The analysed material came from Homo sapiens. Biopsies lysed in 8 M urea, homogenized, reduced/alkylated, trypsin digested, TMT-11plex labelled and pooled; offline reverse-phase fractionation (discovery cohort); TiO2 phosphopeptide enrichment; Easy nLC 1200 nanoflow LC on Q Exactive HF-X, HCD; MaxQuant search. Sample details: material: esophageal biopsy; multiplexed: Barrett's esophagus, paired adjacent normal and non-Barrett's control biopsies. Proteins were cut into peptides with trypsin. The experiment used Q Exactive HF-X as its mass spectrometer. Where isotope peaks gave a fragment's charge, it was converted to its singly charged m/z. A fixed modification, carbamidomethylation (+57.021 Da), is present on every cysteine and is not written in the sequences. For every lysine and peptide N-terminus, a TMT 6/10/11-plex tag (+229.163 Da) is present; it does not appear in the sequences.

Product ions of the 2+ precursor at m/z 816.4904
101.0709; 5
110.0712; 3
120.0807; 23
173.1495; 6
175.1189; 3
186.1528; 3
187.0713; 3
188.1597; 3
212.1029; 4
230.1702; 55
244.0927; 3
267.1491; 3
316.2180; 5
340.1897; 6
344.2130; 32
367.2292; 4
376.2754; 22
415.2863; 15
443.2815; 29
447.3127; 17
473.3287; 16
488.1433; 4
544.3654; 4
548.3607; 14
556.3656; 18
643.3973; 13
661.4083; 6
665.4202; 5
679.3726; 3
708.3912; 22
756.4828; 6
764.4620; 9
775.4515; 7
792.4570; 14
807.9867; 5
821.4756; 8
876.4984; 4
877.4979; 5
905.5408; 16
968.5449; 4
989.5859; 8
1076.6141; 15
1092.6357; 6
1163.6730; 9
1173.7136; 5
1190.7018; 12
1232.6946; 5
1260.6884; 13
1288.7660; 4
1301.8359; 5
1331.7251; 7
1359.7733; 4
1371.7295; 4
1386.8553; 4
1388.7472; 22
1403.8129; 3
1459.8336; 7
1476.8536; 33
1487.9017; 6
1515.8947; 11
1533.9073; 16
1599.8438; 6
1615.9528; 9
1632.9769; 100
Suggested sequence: NVLSLTNKGEV, 99%
Modifications: only the fixed ones | Chemical formula: C66[13C]8H128N16[15N]2O22 | Theoretical neutral mass: 1630.9660 Da | Matched intensity: 30% | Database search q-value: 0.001 | Protein: Integrin beta-1 (ITGB1, P05556) | Species: Homo sapiens | Observed mass: 1630.966 Da
Ion assignments: 661.4083 = y4 | 775.4515 = y5 | 876.4984 = y6 | 989.5859 = y7 | 1076.6141 = y8 | 1288.7660 = y10 | 344.2130 = b1 | 443.2815 = b2 | 556.3656 = b3 | 643.3973 = b4 | 756.4828 = b5 | 316.2180 = a1 | 415.2863 = a2 | 230.1702 = whole tag | 877.4979 = y6 M+1